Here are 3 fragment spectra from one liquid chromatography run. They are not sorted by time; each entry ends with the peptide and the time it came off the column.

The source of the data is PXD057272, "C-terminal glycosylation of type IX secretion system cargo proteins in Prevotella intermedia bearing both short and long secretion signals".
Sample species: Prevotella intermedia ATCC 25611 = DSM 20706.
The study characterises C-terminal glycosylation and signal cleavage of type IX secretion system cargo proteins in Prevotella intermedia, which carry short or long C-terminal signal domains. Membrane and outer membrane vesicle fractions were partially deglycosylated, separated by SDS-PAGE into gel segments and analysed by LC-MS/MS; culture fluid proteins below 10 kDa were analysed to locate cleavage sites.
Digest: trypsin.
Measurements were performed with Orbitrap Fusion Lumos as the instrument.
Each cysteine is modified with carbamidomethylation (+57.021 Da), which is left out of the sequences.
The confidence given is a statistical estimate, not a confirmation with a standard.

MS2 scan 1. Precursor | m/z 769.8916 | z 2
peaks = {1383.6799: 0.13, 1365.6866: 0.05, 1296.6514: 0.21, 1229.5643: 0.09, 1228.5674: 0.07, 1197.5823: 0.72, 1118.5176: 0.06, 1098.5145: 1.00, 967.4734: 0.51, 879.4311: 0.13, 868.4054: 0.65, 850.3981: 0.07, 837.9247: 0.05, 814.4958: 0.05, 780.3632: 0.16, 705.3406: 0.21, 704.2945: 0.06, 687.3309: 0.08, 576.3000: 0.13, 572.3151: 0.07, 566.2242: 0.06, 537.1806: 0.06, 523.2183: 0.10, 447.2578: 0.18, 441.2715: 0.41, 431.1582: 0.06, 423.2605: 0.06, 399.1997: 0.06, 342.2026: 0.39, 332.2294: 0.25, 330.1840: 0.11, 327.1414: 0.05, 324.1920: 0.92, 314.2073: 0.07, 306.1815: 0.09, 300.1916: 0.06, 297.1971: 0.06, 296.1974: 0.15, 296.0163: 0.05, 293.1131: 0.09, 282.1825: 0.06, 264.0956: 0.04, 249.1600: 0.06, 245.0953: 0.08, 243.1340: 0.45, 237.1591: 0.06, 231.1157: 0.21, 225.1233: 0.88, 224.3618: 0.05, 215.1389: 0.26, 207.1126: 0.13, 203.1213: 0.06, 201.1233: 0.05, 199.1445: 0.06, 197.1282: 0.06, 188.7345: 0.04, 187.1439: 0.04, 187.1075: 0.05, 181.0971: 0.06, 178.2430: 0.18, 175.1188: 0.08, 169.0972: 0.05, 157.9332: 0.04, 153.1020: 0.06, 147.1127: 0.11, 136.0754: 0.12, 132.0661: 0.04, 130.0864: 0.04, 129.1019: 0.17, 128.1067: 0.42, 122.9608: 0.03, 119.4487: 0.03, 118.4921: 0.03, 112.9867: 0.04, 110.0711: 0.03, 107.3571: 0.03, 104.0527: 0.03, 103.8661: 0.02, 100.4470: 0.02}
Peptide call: [Acetyl]-LSVVMVYEEDGKK (confidence 0.90)
Annotation:
| m/z | ion |
|---|---|
| 1098.5145 | y9 |
| 324.1920 | b3-H2O |
| 225.1233 | b2-H2O |
| 1197.5823 | y10 |
| 868.4054 | y7 |
| 967.4734 | y8 |
| 243.1340 | b2 |
| 128.1067 | a1 |
| 441.2715 | b4 |
| 342.2026 | b3 |
| 215.1389 | a2 |
| 332.2294 | y3 |
| 705.3406 | y6 |
| 1296.6514 | y11 |
| 231.1157 | internal VM |
| 447.2578 | y4 |
| 129.1019 | y1-H2O |
| 1383.6799 | y12 |
| 576.3000 | y5 |
| 136.0754 | imm(Y) |
| 330.1840 | internal VVM |
| 147.1127 | y1 |
| 293.1131 | internal YE |
| 687.3309 | y6-H2O |
| 314.2073 | a3 |
| 572.3151 | b5 |
| 850.3981 | y7-H2O |
| 537.1806 | internal YEED |
| 203.1213 | internal VM-CO |
| 423.2605 | b4-H2O |
| 199.1445 | internal VV |
| 169.0972 | internal SV-H2O |
| 187.1075 | internal SV |
| 130.0864 | y1-NH3 |
| 104.0527 | imm(M) |
Eluted at 41.4 min

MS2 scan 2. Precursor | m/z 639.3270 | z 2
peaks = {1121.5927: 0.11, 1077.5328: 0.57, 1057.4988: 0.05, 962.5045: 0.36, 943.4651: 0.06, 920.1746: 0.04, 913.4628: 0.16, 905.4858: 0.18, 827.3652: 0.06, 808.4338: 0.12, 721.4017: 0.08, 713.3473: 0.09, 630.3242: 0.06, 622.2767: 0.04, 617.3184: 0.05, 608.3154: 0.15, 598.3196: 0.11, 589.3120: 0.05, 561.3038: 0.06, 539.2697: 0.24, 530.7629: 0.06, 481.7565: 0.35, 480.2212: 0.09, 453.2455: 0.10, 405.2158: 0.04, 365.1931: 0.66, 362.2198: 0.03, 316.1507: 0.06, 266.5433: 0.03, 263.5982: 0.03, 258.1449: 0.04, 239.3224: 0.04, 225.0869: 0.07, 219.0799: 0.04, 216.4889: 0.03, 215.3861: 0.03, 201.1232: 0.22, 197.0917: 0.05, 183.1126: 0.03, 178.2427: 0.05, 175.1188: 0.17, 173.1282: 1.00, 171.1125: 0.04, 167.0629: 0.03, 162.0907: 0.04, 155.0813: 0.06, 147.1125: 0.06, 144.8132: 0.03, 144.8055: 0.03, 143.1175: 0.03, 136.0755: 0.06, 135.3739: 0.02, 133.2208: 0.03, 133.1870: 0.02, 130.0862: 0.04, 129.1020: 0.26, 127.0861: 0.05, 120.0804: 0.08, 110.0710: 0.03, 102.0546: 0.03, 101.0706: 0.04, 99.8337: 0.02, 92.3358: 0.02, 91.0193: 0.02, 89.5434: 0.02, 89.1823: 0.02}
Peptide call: TVDGPSLKDW[Trp->Kynurenin]R (confidence 0.90)
Annotation:
| m/z | ion |
|---|---|
| 173.1282 | a2 |
| 365.1931 | y2 |
| 1077.5328 | y9 |
| 962.5045 | y8 |
| 481.7565 | y8++ |
| 539.2697 | y9++ |
| 201.1232 | b2 |
| 905.4858 | y7 |
| 175.1188 | y1 |
| 913.4628 | b9 |
| 608.3154 | y4 |
| 808.4338 | y6 |
| 453.2455 | y7++ |
| 480.2212 | y3 |
| 721.4017 | y5 |
| 630.3242 | precursor-H2O++ |
| 155.0813 | internal GP |
| 316.1507 | b3 |
| 127.0861 | internal GP-CO |
| 183.1126 | b2-H2O |
Eluted at 28.3 min

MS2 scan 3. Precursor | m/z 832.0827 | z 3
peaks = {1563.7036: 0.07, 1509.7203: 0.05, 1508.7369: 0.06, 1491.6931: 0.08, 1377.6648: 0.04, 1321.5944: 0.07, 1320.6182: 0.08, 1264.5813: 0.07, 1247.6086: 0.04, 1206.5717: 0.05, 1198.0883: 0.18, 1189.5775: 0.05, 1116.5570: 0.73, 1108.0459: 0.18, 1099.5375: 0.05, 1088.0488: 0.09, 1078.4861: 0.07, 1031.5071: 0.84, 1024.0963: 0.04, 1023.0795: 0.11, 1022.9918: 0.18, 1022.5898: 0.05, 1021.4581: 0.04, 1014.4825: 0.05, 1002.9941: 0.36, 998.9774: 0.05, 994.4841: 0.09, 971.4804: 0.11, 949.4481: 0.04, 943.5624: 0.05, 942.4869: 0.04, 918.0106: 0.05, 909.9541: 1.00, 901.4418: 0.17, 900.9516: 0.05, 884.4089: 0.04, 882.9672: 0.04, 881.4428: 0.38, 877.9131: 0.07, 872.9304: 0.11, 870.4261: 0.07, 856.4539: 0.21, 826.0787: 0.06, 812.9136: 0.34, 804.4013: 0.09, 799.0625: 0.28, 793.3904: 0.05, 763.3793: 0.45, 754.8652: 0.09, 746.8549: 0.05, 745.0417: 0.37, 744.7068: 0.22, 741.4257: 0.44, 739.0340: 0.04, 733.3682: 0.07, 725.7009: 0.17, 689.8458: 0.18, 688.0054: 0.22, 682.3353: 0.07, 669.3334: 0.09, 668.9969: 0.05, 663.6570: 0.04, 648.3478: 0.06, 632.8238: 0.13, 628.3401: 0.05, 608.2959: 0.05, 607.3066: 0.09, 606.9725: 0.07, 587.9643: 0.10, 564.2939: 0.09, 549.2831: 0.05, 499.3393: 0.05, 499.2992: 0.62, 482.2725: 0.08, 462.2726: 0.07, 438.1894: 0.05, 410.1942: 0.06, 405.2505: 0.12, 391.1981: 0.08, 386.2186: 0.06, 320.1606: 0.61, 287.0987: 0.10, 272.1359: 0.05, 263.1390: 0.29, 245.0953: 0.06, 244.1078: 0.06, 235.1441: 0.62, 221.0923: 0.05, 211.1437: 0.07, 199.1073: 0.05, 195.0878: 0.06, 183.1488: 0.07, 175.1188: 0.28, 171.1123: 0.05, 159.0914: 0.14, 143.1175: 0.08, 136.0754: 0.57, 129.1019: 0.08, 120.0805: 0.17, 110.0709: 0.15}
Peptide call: VYGLGWGHVFNHRDDLEPINR (confidence 0.99)
Annotation:
| m/z | ion |
|---|---|
| 909.9541 | y15++ |
| 1031.5071 | y17++ |
| 1116.5570 | b10 |
| 235.1441 | a2 |
| 499.2992 | y4 |
| 320.1606 | b3 |
| 136.0754 | imm(Y) |
| 763.3793 | y12++ |
| 741.4257 | y6 |
| 881.4428 | y14++ |
| 745.0417 | y19+++ isotope |
| 1002.9941 | y16++ |
| 812.9136 | y13++ |
| 263.1390 | b2 |
| 175.1188 | y1 |
| 799.0625 | y20+++ |
| 744.7068 | y19+++ |
| 856.4539 | y7 |
| 689.8458 | y11++ |
| 1108.0459 | y19-NH3++ |
| 1022.9918 | y17-NH3++ |
| 1198.0883 | y20++ |
| 725.7009 | y18+++ |
| 120.0805 | imm(F) |
| 901.4418 | y15-NH3++ |
| 110.0709 | imm(H) |
| 159.0914 | imm(W) |
| 632.8238 | y10++ |
| 971.4804 | y8 |
| 872.9304 | y14-NH3++ |
| 994.4841 | y16-NH3++ |
| 1088.0488 | y18++ |
| 804.4013 | y13-NH3++ |
| 754.8652 | y12-NH3++ |
| 564.2939 | y9++ |
| 482.2725 | y4-NH3 |
| 391.1981 | internal YGLG |
| 143.1175 | internal GL-CO |
| 733.3682 | b7 |
| 870.4261 | b8 |
| 211.1437 | internal PI |
| 183.1488 | internal PI-CO |
| 826.0787 | precursor-H2O+++ |
| 244.1078 | internal GW |
| 195.0878 | internal GH |
| 1508.7369 | y12-NH3 |
| 628.3401 | y5 |
| 272.1359 | y2-NH3 |
| 900.9516 | y15-H2O++ |
| 171.1123 | internal GL |
| 221.0923 | internal YG |
| 1189.5775 | y20-NH3++ |
| 438.1894 | internal GWGH |
| 1247.6086 | y10-NH3 |
Eluted at 52.0 min